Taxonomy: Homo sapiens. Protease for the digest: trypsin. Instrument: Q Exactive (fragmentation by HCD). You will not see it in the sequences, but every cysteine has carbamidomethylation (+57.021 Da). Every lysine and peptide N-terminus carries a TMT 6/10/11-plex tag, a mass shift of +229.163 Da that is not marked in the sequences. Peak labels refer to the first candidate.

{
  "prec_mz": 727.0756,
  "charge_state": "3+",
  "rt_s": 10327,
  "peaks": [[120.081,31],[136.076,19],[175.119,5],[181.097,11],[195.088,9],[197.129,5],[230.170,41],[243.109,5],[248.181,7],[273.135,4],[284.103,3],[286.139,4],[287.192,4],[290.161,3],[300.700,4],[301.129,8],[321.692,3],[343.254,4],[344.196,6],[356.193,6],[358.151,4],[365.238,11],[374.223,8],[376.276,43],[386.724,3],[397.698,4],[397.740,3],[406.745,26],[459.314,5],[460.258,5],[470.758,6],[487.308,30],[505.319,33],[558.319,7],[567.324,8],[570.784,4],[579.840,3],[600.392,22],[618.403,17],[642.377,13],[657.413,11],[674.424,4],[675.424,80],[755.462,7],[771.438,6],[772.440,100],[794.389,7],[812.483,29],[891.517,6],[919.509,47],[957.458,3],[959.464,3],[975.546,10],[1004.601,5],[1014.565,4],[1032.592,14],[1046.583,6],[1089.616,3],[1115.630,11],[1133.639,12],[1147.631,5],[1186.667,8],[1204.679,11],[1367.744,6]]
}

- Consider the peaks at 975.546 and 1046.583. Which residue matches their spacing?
  That is a gap of 71.037, so it matches alanine (A) (residue mass 71.037).

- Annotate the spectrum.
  {"376.276": "y1 +K", "505.319": "y2 +E", "618.403": "y3 +L", "675.424": "y4 +G", "812.483": "y5 +H", "406.745": "y5 2+", "975.546": "y6 +Y", "1046.583": "y7 +A", "1147.631": "y8 +T", "287.192": "b1 +G", "374.223": "b2 +S", "487.308": "b3 +L", "600.392": "b4 +L", "657.413": "b5 +G", "772.440": "b6 +D", "919.509": "b7 +F", "1032.592": "b8 +L", "1133.639": "b9 +T", "1204.679": "b10 +A", "1367.744": "b11 +Y", "300.700": "y3-H2O 2+", "397.740": "y5-H2O 2+", "1115.630": "b9-H2O", "1186.667": "b10-H2O", "459.314": "a3", "891.517": "a7", "1004.601": "a8", "195.088": "int HG", "273.135": "int YH-CO", "286.139": "int LGD", "301.129": "int YH", "358.151": "int YHG", "120.081": "immonium F", "136.076": "immonium Y", "230.170": "cleaved tag"}

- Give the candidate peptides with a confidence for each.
  - GSLLGDFLTAYHGLEK (confident)

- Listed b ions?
  b1, b2, b3, b4, b5, b6, b7, b8, b9, b10 and b11.

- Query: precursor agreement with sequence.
  Using the theoretical m/z of 727.0770, one obtains an error of -1.9 ppm.